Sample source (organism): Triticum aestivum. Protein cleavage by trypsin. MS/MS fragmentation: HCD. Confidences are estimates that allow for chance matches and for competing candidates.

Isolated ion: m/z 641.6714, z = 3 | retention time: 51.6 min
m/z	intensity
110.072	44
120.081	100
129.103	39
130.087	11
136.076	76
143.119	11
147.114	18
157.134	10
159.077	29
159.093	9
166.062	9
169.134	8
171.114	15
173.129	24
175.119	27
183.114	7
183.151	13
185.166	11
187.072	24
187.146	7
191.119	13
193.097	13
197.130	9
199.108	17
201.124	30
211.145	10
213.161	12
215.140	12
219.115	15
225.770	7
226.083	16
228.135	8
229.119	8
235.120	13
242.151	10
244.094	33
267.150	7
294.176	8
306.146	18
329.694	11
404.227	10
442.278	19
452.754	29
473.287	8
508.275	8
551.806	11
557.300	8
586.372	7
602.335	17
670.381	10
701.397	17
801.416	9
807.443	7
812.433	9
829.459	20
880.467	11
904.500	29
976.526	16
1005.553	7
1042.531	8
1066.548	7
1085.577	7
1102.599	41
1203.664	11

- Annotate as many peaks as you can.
  * 110.072 = immonium H
* 136.076 = immonium Y
* 143.119 = internal LG-CO
* 159.077 = a2
* 171.114 = internal LG
* 173.129 = internal TV-CO
* 175.119 = y1
* 183.114 = internal TV-H2O
* 185.166 = internal VL-CO
* 187.072 = b2
* 187.146 = internal LT-CO
* 197.130 = internal LT-H2O
* 199.108 = internal TP
* 201.124 = internal TV
* 213.161 = internal VL
* 215.140 = internal LT
* 226.083 = b3-H2O
* 229.119 = internal LD
* 235.120 = internal PH
* 244.094 = b3
* 404.227 = y7++
* 442.278 = y4
* 452.754 = y8++
* 551.806 = y10++
* 557.300 = y5
* 602.335 = y11++
* 670.381 = y6
* 807.443 = y7
* 904.500 = y8
* 1005.553 = y9
* 1085.577 = y10-NH3
* 1102.599 = y10
* 1203.664 = y11

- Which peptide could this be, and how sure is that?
  DAGYTVLTPTPHLDLGPR
Estimated confidence: almost certain
Not ruled out: -

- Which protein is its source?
  FAD dependent oxidoreductase domain-containing protein (CFC21_078317, A0A9R1HY75), residues 83 to 100 (shared; other genes: 2).